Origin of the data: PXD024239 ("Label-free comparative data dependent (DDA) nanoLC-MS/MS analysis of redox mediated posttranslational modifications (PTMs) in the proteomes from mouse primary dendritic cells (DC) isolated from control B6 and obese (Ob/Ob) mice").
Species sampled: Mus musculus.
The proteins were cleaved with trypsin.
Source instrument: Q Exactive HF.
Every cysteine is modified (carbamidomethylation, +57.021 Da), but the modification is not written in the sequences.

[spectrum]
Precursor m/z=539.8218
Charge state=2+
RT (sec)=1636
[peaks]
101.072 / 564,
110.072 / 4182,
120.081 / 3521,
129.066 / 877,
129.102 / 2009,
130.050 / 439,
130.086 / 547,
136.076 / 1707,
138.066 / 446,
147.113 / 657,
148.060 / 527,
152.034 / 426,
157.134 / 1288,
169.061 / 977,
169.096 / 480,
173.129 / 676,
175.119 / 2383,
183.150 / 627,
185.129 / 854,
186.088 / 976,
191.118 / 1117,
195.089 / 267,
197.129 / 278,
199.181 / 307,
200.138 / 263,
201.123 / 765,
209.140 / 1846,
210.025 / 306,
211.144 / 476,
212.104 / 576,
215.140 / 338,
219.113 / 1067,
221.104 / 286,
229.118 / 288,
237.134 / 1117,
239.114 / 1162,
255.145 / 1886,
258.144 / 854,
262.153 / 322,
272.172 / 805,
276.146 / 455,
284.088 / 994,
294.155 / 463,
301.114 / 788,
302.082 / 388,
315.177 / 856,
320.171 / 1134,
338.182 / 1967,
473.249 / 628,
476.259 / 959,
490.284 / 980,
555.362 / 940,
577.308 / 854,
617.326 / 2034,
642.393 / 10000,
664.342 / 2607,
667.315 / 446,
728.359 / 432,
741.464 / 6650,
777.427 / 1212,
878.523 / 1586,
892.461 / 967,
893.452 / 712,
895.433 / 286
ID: VTHVSGLLPR
Estimated confidence: 0.99
Modifications: none
Chemical formula: C48H83N15O13
Calculated mass: 1077.6295 Da
Matched intensity: 52%
Backbone bonds with an ion: 7 of 9
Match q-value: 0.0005
Source protein: Matrix metalloproteinase-9 (Mmp9, P41245)
Location: 628-637
Species: Mus musculus
Fragment matches: 110.07 -> imm(H); 173.13 -> a(2); 175.12 -> y(1); 183.15 -> internal LP-CO; 201.12 -> b(2); 209.14 -> internal HV-CO; 211.14 -> internal LP; 221.10 -> internal TH-H2O; 237.13 -> internal HV; 239.11 -> internal TH; 255.15 -> y(2)-NH3; 258.14 -> internal SGL; 272.17 -> y(2); 320.17 -> b(3)-H2O; 338.18 -> b(3); 490.28 -> y(9)++; 555.36 -> y(5); 642.39 -> y(6); 741.46 -> y(7); 878.52 -> y(8)